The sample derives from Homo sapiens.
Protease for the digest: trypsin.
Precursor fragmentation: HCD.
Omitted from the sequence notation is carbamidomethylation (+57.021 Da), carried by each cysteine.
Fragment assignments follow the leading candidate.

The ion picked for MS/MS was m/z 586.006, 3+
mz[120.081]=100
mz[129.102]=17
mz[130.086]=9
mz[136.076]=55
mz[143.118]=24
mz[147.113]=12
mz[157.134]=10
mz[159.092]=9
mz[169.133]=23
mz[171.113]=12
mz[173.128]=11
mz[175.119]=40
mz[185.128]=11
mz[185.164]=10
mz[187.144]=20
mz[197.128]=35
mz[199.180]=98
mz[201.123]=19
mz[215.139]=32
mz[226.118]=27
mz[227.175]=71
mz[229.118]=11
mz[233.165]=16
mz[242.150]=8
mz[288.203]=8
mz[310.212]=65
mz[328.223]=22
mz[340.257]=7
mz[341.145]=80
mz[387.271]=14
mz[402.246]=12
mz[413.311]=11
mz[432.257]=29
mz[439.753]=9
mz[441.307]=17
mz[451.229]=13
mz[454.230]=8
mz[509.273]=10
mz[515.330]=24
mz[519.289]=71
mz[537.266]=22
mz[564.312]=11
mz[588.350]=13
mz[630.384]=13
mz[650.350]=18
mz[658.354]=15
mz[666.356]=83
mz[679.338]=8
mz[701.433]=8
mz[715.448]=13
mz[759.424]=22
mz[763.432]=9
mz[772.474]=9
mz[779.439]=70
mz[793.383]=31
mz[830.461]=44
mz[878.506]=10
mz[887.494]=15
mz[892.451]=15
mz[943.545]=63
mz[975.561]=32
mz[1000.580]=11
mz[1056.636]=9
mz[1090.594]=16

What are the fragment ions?
120.081 = F immonium, 173.128 = int(SL-CO), 175.119 = y1, 187.144 = a2, 197.128 = b2-H2O, 201.123 = int(SL), 215.139 = b2, 226.118 = int(PQ), 288.203 = y2, 310.212 = b3-H2O, 328.223 = b3, 341.145 = int(PQD), 413.311 = a4, 432.257 = y4, 441.307 = b4, 454.230 = int(IPQD), 519.289 = y5, 537.266 = int(PQDPV), 650.350 = int(PQDPVL), 658.354 = y12^2, 666.356 = y6, 763.432 = b7-H2O, 779.439 = y7, 878.506 = precursor^2, 975.561 = y9, 1090.594 = y10

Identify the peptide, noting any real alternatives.
ITIIPQDPVLFSGSLR, probability 99%
Probable second peptide in the scan: ILLAELEQLK, 2+, precursor 585.36. Ions: 147.113 = y1, 227.175 = b2, 340.257 = b3, 630.384 = y5, 759.424 = y6, 830.461 = y7, 943.545 = y8